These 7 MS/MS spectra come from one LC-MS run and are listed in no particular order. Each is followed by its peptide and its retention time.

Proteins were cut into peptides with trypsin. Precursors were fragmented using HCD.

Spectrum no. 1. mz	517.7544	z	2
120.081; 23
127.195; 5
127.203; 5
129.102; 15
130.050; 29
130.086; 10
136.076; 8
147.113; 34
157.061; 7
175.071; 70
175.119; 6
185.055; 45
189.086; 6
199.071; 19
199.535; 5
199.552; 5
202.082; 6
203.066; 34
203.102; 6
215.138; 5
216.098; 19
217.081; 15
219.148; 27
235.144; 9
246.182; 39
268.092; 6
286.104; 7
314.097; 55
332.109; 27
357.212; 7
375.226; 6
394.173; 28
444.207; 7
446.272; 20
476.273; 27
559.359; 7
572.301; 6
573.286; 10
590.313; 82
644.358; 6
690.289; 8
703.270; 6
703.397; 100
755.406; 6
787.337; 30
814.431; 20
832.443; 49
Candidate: DSELNTEVK
How sure: confident
Peaks accounted for:
- 129.102: y1-H2O+
- 130.086: y1-NH3+
- 147.113: y1+
- 175.071: a2+
- 185.055: b2-H2O+
- 189.086: internal SE-CO
- 199.071: internal SE-H2O
- 203.066: b2+
- 216.098: internal NT
- 217.081: internal SE
- 246.182: y2+
- 314.097: b3-H2O+
- 332.109: b3+
- 357.212: y3-H2O+
- 375.226: y3+
- 444.207: internal SELN
- 476.273: y4+
- 572.301: y5-H2O+
- 573.286: y5-NH3+
- 590.313: y5+
- 703.397: y6+
- 814.431: y7-H2O+
- 832.443: y7+
RT: 13.7 min

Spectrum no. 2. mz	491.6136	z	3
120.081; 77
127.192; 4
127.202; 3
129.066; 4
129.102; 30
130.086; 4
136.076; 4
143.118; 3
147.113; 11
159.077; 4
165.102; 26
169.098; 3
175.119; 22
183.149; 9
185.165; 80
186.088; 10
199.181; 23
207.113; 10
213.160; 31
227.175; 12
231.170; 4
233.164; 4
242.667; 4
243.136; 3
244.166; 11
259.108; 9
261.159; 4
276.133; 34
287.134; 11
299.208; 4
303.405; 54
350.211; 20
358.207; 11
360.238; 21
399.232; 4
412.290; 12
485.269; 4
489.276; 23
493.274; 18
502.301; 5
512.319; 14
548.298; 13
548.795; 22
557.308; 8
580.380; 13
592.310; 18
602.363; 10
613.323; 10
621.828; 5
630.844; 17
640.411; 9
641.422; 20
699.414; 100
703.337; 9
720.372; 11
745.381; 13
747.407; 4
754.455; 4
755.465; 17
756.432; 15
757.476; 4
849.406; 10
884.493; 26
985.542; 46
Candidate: LVFQTGQPIEGKR
How sure: confident
Peaks accounted for:
- 120.081: F immonium
- 159.077: internal TG
- 175.119: y1+
- 185.165: a2+
- 186.088: internal GQ
- 213.160: b2+
- 243.136: internal IE
- 276.133: internal FQ
- 287.134: internal QTG
- 350.211: y6++
- 360.238: y3+
- 489.276: y4+
- 493.274: y9++
- 548.298: y10-H2O++
- 548.795: y10-NH3++
- 557.308: y10++
- 602.363: y5+
- 621.828: y11-H2O++
- 630.844: y11++
- 699.414: y6+
- 884.493: y8+
- 985.542: y9+
Another precursor seems to contribute: GKNVIIEQSFGGPK (3+, m/z 491.94): y1+ 147.113, y2+ 244.166, y4+ 358.207, b4+ 399.232, b5+ 512.319, y6+ 592.310, y7+ 720.372, y8+ 849.406
RT: 63.0 min

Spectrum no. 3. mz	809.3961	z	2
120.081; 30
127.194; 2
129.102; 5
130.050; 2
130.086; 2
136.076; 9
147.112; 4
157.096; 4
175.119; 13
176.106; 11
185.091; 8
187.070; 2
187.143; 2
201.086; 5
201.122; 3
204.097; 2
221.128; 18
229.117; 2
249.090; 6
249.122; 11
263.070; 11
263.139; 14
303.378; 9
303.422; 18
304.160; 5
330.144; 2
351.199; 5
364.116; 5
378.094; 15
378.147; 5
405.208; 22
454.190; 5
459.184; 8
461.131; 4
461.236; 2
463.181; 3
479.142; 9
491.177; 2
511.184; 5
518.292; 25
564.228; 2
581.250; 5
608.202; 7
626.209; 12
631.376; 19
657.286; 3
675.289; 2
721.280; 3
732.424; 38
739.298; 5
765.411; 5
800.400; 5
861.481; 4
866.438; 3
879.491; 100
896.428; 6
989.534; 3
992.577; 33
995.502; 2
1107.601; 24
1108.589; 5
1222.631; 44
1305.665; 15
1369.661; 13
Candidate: FTM[Oxidation]DDIFTLLTER
How sure: confident
Peaks accounted for:
- 120.081: F immonium
- 175.119: y1+
- 201.122: internal DI-CO
- 221.128: a2+
- 229.117: internal DI
- 249.090: internal TM[Oxidation]
- 249.122: b2+
- 263.070: internal M[Oxidation]D
- 304.160: y2+
- 364.116: internal TM[Oxidation]D
- 378.094: internal M[Oxidation]DD
- 378.147: b3-H2O+
- 405.208: y3+
- 479.142: internal TM[Oxidation]DD
- 491.177: internal M[Oxidation]DDI
- 511.184: b4+
- 518.292: y4+
- 608.202: b5-H2O+
- 626.209: b5+
- 631.376: y5+
- 721.280: b6-H2O+
- 732.424: y6+
- 739.298: b6+
- 861.481: y7-H2O+
- 879.491: y7+
- 992.577: y8+
- 1107.601: y9+
- 1222.631: y10+
- 1305.665: y11-CH4SO+
- 1369.661: y11+
RT: 75.6 min

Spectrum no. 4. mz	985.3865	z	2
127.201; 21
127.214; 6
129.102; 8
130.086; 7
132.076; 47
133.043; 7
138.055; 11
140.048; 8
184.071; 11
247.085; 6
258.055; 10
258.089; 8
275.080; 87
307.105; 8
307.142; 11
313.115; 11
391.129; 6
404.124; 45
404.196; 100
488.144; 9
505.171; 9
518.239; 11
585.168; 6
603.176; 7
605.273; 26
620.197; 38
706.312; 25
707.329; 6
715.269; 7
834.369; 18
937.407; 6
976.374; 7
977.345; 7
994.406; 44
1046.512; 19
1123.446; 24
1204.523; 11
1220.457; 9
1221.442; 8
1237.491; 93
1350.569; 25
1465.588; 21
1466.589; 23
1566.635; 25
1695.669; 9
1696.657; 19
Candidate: NC[Carbamidomethyl]ETDINEC[Carbamidomethyl]QTSNPC[Carbamidomethyl]K
How sure: confident
Peaks accounted for:
- 129.102: y1-H2O+
- 130.086: y1-NH3+
- 133.043: C(cam) immonium
- 247.085: a2+
- 258.055: b2-NH3+
- 258.089: internal PC[Carbamidomethyl]
- 275.080: b2+
- 307.142: y2+
- 391.129: internal C[Carbamidomethyl]ET
- 404.124: b3+
- 404.196: y3+
- 488.144: b4-NH3+
- 505.171: b4+
- 518.239: y4+
- 603.176: b5-NH3+
- 605.273: y5+
- 620.197: b5+
- 706.312: y6+
- 715.269: b6-H2O+
- 834.369: y7+
- 976.374: b8+
- 994.406: y8+
- 1123.446: y9+
- 1220.457: y10-NH3+
- 1237.491: y10+
- 1350.569: y11+
- 1465.588: y12+
- 1466.589: y12+ isotope
- 1566.635: y13+
- 1695.669: y14+
RT: 19.2 min

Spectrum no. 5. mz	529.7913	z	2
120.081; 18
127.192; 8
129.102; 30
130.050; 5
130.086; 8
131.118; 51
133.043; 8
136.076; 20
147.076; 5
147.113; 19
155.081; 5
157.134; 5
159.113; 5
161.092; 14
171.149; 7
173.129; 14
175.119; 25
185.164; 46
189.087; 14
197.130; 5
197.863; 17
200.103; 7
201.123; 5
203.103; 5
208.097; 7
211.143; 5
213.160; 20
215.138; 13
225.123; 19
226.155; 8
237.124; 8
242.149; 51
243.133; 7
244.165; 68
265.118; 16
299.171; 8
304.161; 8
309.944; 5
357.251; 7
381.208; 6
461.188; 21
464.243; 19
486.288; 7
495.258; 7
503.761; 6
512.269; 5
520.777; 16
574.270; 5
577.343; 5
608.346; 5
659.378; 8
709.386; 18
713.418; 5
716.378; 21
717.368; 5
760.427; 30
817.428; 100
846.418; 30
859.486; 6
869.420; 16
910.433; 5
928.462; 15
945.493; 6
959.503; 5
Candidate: LQTTEELPK
How sure: confident
Peaks accounted for:
- 129.102: y1-H2O+
- 130.086: y1-NH3+
- 147.113: y1+
- 225.123: b2-NH3+
- 226.155: y2-H2O+
- 242.149: b2+
- 244.165: y2+
- 299.171: y5-H2O++
- 357.251: y3+
- 461.188: internal TTEE
- 464.243: y8-H2O++
- 486.288: y4+
- 520.777: precursor-H2O++
- 716.378: y6+
- 817.428: y7+
- 928.462: y8-NH3+
- 945.493: y8+
RT: 33.3 min

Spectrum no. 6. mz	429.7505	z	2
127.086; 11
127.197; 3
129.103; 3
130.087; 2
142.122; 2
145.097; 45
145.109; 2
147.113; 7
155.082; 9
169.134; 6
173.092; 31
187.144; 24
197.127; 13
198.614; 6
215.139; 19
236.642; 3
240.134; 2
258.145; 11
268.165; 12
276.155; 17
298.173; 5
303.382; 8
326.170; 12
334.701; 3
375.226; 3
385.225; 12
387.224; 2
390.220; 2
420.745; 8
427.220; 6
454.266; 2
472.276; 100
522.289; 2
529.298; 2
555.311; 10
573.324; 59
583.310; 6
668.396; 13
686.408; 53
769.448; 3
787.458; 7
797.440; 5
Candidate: ATLTPVEK
How sure: confident
Peaks accounted for:
- 129.103: y1-H2O+
- 130.087: y1-NH3+
- 145.097: a2+
- 147.113: y1+
- 155.082: b2-H2O+
- 169.134: internal PV-CO
- 173.092: b2+
- 187.144: internal TL-CO
- 197.127: internal PV
- 215.139: internal TL
- 236.642: y4++
- 258.145: y2-H2O+
- 268.165: b3-H2O+
- 276.155: y2+
- 298.173: internal TPV
- 326.170: internal PVE
- 334.701: y6-H2O++
- 375.226: y3+
- 385.225: y7-H2O++
- 387.224: b4+
- 420.745: precursor-H2O++
- 427.220: internal TPVE
- 454.266: y4-H2O+
- 472.276: y4+
- 555.311: y5-H2O+
- 573.324: y5+
- 668.396: y6-H2O+
- 686.408: y6+
- 769.448: y7-H2O+
- 787.458: y7+
RT: 11.6 min

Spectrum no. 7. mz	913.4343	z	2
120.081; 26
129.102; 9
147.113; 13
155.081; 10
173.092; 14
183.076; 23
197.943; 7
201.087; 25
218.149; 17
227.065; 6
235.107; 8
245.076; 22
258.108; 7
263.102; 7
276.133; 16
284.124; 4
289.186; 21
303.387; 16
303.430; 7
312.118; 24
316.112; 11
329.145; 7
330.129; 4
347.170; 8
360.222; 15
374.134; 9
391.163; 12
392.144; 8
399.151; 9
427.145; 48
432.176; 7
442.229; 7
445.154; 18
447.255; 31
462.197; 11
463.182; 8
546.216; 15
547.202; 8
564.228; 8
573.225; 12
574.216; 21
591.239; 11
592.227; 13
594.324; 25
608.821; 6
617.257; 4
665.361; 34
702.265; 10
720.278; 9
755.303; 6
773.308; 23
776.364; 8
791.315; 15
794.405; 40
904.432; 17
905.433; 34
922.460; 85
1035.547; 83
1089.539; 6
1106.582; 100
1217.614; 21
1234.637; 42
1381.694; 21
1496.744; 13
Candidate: EAEDFQAIQEAFSAAAK
How sure: confident
Peaks accounted for:
- 120.081: F immonium
- 129.102: y1-H2O+
- 147.113: y1+
- 173.092: a2+
- 183.076: b2-H2O+
- 201.087: b2+
- 218.149: y2+
- 227.065: internal ED-H2O
- 235.107: internal FS
- 245.076: internal ED
- 258.108: internal QE
- 263.102: internal DF
- 276.133: internal FQ
- 289.186: y3+
- 312.118: b3-H2O+
- 316.112: internal AED
- 329.145: internal QEA
- 330.129: b3+
- 347.170: internal FQA
- 360.222: y4+
- 374.134: internal EDF-H2O
- 391.163: internal DFQ
- 392.144: internal EDF
- 427.145: b4-H2O+
- 442.229: internal AIQE
- 445.154: b4+
- 447.255: y5+
- 462.197: internal DFQA
- 463.182: internal AEDF
- 564.228: a5+
- 574.216: b5-H2O+
- 592.227: b5+
- 594.324: y6+
- 608.821: y12-H2O++
- 665.361: y7+
- 702.265: b6-H2O+
- 720.278: b6+
- 773.308: b7-H2O+
- 791.315: b7+
- 794.405: y8+
- 904.432: precursor-H2O++
- 905.433: y9-NH3+
- 922.460: y9+
- 1035.547: y10+
- 1106.582: y11+
- 1217.614: y12-NH3+
- 1234.637: y12+
- 1496.744: y14+
RT: 69.1 min